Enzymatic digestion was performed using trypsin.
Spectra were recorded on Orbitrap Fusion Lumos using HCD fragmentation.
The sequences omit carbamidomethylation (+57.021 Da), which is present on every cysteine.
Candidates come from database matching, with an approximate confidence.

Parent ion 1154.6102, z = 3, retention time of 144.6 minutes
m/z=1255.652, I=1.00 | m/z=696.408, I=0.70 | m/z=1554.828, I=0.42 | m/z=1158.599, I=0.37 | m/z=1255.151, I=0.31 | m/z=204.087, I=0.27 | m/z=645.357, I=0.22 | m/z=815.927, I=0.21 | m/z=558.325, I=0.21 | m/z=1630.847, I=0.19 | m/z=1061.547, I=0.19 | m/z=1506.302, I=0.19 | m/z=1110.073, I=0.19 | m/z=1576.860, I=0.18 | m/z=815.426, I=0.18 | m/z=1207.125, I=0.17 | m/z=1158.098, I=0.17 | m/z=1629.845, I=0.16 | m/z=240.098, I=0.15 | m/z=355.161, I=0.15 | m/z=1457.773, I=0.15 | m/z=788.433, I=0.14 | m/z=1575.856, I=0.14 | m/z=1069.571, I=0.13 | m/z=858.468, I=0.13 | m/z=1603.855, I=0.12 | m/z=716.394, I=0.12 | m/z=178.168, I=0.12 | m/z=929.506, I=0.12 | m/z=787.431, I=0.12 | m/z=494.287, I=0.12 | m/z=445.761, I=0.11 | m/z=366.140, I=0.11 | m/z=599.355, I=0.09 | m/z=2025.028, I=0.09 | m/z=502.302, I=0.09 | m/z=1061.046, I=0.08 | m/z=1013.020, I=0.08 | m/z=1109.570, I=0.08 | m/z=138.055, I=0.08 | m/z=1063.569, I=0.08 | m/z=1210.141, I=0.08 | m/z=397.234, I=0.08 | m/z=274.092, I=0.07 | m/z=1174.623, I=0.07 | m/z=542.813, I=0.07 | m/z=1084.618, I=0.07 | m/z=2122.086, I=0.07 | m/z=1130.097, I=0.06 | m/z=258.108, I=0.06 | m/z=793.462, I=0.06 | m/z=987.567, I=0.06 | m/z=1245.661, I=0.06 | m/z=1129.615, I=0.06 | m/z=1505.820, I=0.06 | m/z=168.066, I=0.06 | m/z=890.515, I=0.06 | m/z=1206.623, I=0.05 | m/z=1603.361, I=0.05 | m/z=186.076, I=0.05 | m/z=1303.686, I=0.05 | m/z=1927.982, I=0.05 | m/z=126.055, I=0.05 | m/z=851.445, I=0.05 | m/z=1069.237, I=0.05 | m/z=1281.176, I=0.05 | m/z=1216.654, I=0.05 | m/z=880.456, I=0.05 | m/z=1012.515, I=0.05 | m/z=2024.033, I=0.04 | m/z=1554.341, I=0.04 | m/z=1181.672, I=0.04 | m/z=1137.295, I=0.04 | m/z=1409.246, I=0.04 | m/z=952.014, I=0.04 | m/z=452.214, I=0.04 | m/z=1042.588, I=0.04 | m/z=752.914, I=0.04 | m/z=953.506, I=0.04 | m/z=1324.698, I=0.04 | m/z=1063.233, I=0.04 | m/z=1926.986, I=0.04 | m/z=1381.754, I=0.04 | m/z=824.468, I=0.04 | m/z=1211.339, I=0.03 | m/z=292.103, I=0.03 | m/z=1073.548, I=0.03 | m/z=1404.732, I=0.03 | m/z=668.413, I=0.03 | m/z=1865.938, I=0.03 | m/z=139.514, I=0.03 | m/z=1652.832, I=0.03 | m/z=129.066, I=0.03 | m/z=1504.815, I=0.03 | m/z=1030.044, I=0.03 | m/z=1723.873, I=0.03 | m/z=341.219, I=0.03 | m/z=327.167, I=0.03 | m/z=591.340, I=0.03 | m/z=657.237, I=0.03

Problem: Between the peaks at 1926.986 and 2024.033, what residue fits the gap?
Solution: It works out to 97.047, which fits proline (P) (residue mass 97.053).

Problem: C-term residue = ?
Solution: Lysine, written K.

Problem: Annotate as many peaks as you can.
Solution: 240.098 [b2-H2O]; 258.108 [b2]; 327.167 [a3]; 355.161 [b3]; 452.214 [b4]; 502.302 [internal-PPPPL]; 558.325 [y6]; 599.355 [internal-PPPPPL]; 645.357 [y7]; 716.394 [y8]; 787.431 [y9]; 815.426 [y18^2]; 815.927 [y18^2 iso1]; 858.468 [y10]; 929.506 [y11]; 953.506 [b9]; 1012.515 [y22^2]; 1013.020 [y22^2 iso1]; 1042.588 [y12]; 1061.046 [y23^2]; 1061.547 [y23^2 iso1]; 1109.570 [y24^2]; 1110.073 [y24^2 iso1]; 1129.615 [y13]; 1158.098 [y25^2]; 1158.599 [y25^2 iso1]; 1206.623 [y26^2]; 1216.654 [y14]; 1255.151 [y27^2]; 1303.686 [y15]; 1324.698 [b13-NH3]; 1404.732 [y16]; 1629.845 [y18]; 1630.847 [y18 iso1]; 1926.986 [y21]; 1927.982 [y21 iso1]; 2024.033 [y22]; 2025.028 [y22 iso1]

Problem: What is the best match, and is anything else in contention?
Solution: (ac)-SQPPPPPPLPPPPPPPEAPQTSSSLAAAASPGGLSK
Confidence: 99%

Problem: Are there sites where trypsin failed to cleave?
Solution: It has none.

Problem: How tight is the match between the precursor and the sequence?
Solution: Using the theoretical m/z of 1154.6032, one obtains an error of +6.0 ppm.